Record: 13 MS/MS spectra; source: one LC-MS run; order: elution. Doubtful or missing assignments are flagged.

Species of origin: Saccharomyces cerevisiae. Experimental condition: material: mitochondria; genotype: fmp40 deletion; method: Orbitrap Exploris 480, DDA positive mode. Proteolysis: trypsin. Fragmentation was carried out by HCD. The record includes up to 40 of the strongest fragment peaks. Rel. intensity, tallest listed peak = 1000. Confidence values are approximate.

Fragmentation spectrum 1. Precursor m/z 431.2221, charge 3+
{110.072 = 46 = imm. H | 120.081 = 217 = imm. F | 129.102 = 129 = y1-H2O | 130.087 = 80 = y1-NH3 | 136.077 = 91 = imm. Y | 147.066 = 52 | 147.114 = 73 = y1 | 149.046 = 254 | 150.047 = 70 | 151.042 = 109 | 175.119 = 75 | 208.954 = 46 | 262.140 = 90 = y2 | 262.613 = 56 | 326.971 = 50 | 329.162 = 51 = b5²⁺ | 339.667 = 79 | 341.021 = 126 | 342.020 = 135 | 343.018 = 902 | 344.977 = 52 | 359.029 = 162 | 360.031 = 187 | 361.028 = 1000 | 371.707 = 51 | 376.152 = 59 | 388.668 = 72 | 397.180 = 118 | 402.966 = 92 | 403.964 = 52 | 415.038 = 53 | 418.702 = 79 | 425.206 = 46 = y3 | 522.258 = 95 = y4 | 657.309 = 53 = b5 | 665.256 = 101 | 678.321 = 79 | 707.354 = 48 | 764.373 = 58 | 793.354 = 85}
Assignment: FHRESIPYDK (confidence 0.90)
Mass error: +6.8 ppm
Bonds covered: 5 of 9
Source protein: Succinate--CoA ligase [ADP-forming] subunit alpha, mitochondrial (LSC1, P53598)

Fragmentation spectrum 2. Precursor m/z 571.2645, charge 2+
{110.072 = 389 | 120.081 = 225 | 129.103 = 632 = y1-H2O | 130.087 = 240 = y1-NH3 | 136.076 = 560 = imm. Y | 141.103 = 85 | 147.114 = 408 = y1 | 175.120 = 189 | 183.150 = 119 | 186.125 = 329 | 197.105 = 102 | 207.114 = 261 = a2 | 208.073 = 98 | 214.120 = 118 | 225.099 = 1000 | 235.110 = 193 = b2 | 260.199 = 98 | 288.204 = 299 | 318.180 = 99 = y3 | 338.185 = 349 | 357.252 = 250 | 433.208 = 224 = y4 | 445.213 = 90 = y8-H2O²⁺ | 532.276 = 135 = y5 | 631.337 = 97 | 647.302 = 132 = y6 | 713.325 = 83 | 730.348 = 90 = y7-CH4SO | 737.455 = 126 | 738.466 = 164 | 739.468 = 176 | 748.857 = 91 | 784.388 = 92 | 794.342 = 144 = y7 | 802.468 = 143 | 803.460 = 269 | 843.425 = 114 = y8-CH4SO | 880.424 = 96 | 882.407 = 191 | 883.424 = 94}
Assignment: YAIM[Oxidation]DVN[Deamidated]GNK (confidence 0.95)
Mass error: +2.0 ppm
Bonds covered: 7 of 9
Source protein: Altered inheritance rate of mitochondria protein 25 (AIM25, P47140)

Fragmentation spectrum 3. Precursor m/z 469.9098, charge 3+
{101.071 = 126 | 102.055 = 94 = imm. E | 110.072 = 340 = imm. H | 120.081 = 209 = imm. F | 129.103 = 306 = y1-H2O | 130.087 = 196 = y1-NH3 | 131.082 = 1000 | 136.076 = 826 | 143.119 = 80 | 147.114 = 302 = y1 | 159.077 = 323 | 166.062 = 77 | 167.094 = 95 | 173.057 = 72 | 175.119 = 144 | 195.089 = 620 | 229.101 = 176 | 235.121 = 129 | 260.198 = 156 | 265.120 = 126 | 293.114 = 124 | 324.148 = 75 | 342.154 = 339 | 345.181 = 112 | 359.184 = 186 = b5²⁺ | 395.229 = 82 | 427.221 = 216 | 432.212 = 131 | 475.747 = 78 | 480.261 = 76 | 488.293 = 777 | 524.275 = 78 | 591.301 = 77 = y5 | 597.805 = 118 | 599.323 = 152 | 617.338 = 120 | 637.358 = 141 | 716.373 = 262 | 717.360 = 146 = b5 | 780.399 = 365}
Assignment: HREFFVTEVDK selected as M+1 (confidence 0.30)

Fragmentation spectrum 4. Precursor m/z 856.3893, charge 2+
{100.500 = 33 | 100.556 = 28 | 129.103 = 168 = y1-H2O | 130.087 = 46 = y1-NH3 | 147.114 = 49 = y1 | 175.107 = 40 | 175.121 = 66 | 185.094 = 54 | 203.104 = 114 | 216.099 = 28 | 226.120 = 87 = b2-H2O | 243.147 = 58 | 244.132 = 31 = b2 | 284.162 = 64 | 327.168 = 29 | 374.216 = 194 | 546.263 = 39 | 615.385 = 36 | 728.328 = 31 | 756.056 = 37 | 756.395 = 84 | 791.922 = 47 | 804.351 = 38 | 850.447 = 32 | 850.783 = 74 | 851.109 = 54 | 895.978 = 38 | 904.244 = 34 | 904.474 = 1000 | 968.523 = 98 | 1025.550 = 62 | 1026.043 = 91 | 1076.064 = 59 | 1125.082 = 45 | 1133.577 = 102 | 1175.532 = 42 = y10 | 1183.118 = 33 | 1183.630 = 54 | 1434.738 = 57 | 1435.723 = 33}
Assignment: KDYEFDQSTTSFDK selected as M+1 (confidence 0.60)

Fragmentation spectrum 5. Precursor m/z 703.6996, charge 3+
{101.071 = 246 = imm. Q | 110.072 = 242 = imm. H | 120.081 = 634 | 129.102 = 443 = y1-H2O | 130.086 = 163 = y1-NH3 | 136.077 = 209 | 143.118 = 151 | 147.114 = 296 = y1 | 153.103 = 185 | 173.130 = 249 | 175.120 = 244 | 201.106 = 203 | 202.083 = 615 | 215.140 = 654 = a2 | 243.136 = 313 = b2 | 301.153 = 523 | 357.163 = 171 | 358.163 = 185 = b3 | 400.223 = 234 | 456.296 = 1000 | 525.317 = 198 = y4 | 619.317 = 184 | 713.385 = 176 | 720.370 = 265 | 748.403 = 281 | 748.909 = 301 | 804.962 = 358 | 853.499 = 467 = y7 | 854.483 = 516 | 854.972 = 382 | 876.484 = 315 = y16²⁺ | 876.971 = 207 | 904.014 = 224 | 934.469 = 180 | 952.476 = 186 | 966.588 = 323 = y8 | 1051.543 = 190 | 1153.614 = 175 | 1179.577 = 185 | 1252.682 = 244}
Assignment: LEDPTN[Deamidated]GQSSIITQVHLQK (confidence 0.75)

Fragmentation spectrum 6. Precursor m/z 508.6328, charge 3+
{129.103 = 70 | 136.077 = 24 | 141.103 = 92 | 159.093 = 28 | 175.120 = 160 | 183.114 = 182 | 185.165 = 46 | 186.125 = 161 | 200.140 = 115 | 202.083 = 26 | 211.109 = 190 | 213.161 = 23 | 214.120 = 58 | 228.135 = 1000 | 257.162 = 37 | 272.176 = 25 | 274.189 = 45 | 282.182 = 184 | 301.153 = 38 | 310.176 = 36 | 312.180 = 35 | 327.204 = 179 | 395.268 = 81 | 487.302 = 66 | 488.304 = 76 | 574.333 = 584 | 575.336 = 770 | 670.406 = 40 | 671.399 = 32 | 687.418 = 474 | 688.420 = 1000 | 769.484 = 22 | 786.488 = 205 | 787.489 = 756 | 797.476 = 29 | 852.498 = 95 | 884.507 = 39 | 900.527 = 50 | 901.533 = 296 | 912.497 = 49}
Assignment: unidentified

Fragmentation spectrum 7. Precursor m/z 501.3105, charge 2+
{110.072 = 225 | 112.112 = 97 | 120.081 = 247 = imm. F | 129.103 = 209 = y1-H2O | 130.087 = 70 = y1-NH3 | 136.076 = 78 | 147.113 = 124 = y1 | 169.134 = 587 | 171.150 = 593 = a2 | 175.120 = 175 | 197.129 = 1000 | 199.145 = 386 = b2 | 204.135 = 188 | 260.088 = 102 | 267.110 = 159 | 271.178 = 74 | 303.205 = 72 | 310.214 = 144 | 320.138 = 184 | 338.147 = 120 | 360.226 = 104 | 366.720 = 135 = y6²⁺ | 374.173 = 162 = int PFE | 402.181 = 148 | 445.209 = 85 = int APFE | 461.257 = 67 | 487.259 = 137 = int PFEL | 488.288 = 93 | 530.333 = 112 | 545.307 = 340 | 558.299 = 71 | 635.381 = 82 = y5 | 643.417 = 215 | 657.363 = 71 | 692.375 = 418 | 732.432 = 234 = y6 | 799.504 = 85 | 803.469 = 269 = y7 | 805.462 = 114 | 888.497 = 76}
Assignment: VVAPFELVK (confidence 0.99)
Mass error: +10.7 ppm
Bonds covered: 4 of 8
Source protein: Mitochondrial 2-oxodicarboxylate carrier 1 (ODC1, Q03028)

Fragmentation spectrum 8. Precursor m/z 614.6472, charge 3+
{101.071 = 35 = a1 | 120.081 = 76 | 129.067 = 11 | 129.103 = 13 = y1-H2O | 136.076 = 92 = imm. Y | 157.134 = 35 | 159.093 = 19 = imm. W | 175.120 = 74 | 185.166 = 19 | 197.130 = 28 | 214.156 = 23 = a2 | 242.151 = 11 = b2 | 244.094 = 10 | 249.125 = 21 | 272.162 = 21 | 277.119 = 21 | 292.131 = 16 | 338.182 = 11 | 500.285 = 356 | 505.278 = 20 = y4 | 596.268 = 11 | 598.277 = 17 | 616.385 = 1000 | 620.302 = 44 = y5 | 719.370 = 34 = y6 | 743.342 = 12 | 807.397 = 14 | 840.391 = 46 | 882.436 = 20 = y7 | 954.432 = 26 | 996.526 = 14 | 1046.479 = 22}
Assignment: QIQWYQLYVN[Deamidated]SDRK (confidence 0.90)
Mass error: +4.9 ppm
Bonds covered: 5 of 13
Source protein: L-lactate dehydrogenase (cytochrome) (CYB2, P00175)

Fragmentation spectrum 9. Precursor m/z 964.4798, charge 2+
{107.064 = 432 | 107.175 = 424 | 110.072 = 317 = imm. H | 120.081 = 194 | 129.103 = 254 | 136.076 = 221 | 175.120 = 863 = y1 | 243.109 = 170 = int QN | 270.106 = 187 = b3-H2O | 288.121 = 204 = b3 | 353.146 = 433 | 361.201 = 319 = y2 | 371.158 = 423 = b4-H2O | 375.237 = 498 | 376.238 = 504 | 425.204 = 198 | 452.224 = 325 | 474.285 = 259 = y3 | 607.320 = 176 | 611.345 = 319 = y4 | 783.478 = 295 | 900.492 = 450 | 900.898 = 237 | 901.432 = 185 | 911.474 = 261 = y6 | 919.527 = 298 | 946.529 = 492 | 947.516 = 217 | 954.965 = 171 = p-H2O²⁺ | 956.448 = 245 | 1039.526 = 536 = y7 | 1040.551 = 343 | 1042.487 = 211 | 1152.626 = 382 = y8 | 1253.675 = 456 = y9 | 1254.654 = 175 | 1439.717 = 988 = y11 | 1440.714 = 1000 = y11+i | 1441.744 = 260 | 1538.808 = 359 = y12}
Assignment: EGTTVGETIQNWHLWR selected as M+1 (confidence 0.99)
Bonds covered: 11 of 15
Source protein: Altered inheritance rate of mitochondria protein 25 (AIM25, P47140)

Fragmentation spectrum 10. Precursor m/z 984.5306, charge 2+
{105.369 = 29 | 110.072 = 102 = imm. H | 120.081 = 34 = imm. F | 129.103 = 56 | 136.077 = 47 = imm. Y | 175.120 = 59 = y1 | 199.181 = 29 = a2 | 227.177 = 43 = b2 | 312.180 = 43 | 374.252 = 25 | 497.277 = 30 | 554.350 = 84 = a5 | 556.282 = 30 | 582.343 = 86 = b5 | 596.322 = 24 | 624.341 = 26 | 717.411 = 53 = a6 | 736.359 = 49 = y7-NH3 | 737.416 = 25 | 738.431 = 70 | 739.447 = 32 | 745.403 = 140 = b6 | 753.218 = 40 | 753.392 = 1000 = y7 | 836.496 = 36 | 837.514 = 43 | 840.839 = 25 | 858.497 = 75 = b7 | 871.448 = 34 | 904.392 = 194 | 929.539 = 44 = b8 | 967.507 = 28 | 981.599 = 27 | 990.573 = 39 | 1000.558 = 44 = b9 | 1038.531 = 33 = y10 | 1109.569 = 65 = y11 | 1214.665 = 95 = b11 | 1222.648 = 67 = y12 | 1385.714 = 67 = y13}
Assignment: LLFAHYLAAVDPPSPEAR selected as M+1 (confidence 0.90)
Bonds covered: 8 of 17
Source protein: Altered inheritance of mitochondria protein 46, mitochondrial (AIM46, P38885)

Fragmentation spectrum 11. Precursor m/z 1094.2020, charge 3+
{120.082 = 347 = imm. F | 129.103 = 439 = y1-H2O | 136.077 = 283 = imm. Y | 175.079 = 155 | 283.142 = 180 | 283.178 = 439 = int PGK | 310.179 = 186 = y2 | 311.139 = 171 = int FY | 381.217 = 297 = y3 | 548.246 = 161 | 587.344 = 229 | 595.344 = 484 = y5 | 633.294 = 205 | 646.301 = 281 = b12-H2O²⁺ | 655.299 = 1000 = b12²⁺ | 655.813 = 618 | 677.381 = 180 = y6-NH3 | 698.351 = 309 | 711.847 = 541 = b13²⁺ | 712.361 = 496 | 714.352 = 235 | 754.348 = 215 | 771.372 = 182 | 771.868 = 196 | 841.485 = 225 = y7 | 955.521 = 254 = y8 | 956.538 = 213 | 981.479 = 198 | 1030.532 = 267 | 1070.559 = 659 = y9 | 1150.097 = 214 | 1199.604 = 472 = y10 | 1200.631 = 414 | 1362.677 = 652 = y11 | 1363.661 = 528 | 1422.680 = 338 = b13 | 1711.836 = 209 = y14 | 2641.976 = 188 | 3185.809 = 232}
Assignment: LPGKPEDNQDTNIFYSVYEN[Deamidated]NFVTIAYK (confidence 0.80); or LPGKPEDNQDTNIFYSVYENN[Deamidated]FVTIAYK (confidence 0.10)
Source protein: Carnitine O-acetyltransferase, mitochondrial (CAT2, P32796)

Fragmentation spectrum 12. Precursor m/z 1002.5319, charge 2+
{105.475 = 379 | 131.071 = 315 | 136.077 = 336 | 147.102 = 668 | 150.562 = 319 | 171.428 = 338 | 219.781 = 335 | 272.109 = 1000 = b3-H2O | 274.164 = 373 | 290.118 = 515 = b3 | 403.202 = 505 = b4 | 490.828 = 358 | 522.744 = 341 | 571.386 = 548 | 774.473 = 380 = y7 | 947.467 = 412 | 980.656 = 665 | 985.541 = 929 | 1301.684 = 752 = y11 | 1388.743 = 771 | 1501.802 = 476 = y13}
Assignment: ASMLVLSPDWESNSILIK selected as M+1 (confidence 0.90)
Bonds covered: 5 of 17
Source protein: Mitochondrial distribution and morphology protein 32 (MDM32, Q12171)

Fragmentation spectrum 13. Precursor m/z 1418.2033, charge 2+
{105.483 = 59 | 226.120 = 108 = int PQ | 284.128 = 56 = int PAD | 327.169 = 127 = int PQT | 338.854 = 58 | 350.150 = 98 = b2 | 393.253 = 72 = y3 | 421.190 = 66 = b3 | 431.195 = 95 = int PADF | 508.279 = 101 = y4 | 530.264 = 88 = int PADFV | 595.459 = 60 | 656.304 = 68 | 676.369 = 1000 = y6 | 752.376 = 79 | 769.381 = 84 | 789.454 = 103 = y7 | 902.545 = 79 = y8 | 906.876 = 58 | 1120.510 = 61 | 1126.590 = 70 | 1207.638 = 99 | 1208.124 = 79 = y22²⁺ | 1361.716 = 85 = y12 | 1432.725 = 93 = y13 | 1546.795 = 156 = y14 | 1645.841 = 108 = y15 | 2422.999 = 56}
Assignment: YWAPQTSQN[Deamidated]LVNATENDLLPADFVK (confidence 0.50); or YWAPQTSQ[Deamidated]NLVNATENDLLPADFVK (confidence 0.15); or YWAPQ[Deamidated]TSQNLVNATENDLLPADFVK (confidence 0.15); or YWAPQTSQNLVNATENDLLPADFVK selected as M+1 (confidence 0.05)
Source protein: MICOS complex subunit MIC27 (MIC27, P50945)